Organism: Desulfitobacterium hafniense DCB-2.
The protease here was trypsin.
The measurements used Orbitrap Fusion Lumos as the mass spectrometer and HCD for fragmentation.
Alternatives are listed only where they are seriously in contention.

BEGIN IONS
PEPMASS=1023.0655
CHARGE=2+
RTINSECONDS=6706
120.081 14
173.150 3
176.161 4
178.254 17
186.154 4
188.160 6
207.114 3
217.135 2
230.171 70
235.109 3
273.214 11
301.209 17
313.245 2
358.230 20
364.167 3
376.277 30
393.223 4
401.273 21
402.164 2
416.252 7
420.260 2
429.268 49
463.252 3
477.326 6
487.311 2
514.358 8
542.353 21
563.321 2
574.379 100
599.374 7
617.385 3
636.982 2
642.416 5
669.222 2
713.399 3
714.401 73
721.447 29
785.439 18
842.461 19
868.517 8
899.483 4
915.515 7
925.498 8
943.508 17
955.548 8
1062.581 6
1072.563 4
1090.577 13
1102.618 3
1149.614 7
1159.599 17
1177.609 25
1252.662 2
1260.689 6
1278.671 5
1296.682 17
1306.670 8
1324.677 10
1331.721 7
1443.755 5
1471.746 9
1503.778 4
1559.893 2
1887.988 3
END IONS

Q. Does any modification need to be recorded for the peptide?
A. Yes, the peptide has a TMT 6/10/11-plex tag on the N-terminus and a TMT 6/10/11-plex tag on K16.

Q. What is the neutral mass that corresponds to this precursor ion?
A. In daltons, 2044.116, from (m/z − 1.00728) × 2.

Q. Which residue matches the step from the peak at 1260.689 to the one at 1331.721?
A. The gap equals 71.032 and corresponds to alanine (A), which has a residue mass of 71.037.

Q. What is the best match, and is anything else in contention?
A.
- (tmt)-AGALGDAGTFSFFPTK(tmt) [0.99]

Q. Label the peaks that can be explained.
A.
120.081 Imm-F
207.114 int FS-CO
230.171 cleaved tag
235.109 int FS
273.214 a1
301.209 b1
358.230 b2
376.277 y1
401.273 a3
429.268 b3
477.326 y2
514.358 a4
542.353 b4
574.379 y3
599.374 b5
714.401 b6
721.447 y4
785.439 b7
842.461 b8
868.517 y5
915.515 a9
925.498 b9-H2O
943.508 b9
955.548 y6
1062.581 a10
1072.563 b10-H2O
1090.577 b10
1102.618 y7
1149.614 a11
1159.599 b11-H2O
1177.609 b11
1260.689 y9
1296.682 a12
1306.670 b12-H2O
1324.677 b12
1331.721 y10
1443.755 a13
1471.746 b13
1503.778 y12

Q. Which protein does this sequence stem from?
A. Glutamine--scyllo-inositol transaminase (Dhaf_4493, B8FWJ6), residues 171 to 186.